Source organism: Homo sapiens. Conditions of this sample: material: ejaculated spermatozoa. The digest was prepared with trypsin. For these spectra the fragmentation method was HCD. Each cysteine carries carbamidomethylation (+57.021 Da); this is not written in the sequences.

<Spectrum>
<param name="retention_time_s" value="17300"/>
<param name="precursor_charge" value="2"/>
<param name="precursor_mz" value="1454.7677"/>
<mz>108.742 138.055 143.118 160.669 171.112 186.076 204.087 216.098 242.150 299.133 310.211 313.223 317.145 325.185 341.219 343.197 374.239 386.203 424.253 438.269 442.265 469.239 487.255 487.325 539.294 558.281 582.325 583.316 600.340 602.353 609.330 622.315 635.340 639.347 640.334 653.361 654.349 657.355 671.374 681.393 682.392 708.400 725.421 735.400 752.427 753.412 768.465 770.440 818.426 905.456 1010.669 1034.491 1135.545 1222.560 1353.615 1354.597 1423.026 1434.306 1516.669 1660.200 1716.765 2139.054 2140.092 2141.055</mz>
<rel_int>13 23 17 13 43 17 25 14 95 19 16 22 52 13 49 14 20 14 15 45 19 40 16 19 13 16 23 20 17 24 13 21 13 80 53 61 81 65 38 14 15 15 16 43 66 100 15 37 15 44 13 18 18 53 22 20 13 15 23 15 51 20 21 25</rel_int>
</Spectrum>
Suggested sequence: AVAVTNTLPVLLSLYMSTESSEDLQVK
Reliability: 99%
Modified residues: none; Formula: C128H214N30O44S; Theoretical neutral mass: 2907.5151 Da; Error: +2.0 ppm; Share of listed intensity explained: 52%; Bonds covered: 15 of 26; Neutral mass: 2907.521 Da; Order not shown by the fragments: A1-V2, N6-T7, P9-L14, M16-S17, S21-E22, Q25-K27
Ion assignments: 753.412 (b8-NH3); 242.150 (b3); 639.347 (b7-H2O); 752.427 (b8-H2O); 657.355 (b7); 640.334 (b7-NH3); 317.145 (internal TNT); 341.219 (b4); 905.456 (y8); 171.112 (b2); 770.440 (b8); 602.353 (y5); 1516.669 (y13); 313.223 (a4); 1353.615 (y12); 374.239 (y3); 442.265 (b5); 487.325 (y4); 299.133 (internal TNT-H2O); 1034.491 (y9); 1135.545 (y10); 143.118 (a2); 310.211 (internal LPV); 818.426 (y7); 424.253 (b5-H2O); 216.098 (internal TN); 386.203 (internal AVTN)